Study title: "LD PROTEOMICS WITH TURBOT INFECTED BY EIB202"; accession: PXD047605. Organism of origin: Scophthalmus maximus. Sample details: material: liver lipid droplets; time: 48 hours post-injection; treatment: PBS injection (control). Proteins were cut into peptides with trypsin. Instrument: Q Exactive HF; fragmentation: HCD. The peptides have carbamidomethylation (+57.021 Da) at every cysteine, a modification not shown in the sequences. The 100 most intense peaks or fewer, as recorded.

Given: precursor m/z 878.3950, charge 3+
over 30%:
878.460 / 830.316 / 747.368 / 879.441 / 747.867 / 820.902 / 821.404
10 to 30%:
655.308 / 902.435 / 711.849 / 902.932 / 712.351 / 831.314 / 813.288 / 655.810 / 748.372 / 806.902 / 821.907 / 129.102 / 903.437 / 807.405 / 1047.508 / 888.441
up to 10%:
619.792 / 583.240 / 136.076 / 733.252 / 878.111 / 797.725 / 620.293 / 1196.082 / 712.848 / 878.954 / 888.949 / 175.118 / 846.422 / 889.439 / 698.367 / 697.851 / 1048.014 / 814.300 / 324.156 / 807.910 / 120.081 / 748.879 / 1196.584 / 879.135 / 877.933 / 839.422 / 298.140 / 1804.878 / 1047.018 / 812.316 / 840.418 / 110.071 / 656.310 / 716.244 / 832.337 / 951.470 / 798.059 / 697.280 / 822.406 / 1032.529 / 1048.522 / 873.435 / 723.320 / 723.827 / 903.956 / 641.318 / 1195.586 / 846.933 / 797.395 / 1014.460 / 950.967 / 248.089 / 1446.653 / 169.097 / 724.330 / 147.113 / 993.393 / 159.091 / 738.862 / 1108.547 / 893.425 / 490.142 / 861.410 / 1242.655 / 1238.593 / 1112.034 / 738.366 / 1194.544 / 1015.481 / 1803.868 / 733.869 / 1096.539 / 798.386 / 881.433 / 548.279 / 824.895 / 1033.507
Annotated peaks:
immonium H 110.071
immonium F 120.081
immonium Y 136.076
b3-H2O++ 175.118
y2 248.089
PPE internal 324.156
y5-NH3 490.142
PPEGSD internal 583.240
b10++ 619.792
b10++ isotope 620.293
b11++ 655.308
b11++ isotope 655.810
b11++ 2nd isotope 656.310
b12++ 711.849
b12++ isotope 712.351
b12++ 2nd isotope 712.848
y7-NH3 716.244
y7 733.252
b13-H2O++ 738.366
b13-NH3++ 738.862
b13++ 747.368
b13++ isotope 747.867
b13++ 2nd isotope 748.372
b13++ 3rd isotope 748.879
y8-H2O 812.316
y8-NH3 813.288
b14++ 820.902
b14++ isotope 821.404
b14++ 2nd isotope 821.907
b14++ 3rd isotope 822.406
y8 830.316
y8 isotope 831.314
b7 839.422
b7 isotope 840.418
b15-H2O++ 893.425
b15++ 902.435
b15++ isotope 902.932
b15++ 2nd isotope 903.437
b16++ 950.967
b16++ isotope 951.470
y9 993.393
b10 1238.593
b15 1803.868
b15 isotope 1804.878
Putative peptide: LRPYGHDFHDALAFYPPEGSDND (confident)
Modifications: none; Elemental formula: C119H161N31O38; Calculated mass: 2632.1619 Da; Precursor mass error: +0.5 ppm; Intensity explained: 57%; Bonds covered: 9 of 22; Species: Scophthalmus maximus